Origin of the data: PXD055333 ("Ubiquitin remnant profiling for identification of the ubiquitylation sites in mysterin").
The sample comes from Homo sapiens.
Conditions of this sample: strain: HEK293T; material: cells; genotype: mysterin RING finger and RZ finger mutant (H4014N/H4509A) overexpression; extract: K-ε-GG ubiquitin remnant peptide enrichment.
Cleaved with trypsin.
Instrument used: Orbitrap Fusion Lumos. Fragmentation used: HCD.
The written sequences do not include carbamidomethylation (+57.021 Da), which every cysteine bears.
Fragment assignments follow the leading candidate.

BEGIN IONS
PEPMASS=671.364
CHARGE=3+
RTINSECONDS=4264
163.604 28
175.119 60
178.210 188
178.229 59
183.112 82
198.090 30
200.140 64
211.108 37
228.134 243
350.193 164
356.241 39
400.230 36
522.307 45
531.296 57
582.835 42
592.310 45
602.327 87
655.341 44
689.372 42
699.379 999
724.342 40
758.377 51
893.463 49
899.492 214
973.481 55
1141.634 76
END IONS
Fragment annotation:
y1 175.119
y5 602.327
y6 699.379
y6(2+) 350.193
y8 899.492
y9 1141.634
b2 228.134
b2-NH3 211.108
a2 200.140
What it could be:
1) LNLSSNELK(+114.04)SLPAEINR, probability 99%
Formula: C85H146N26O30
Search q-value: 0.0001
Observed mass: 2011.070 Da
Order taken from the database: L1-N2, L3-L8, S10-L11, A13-N16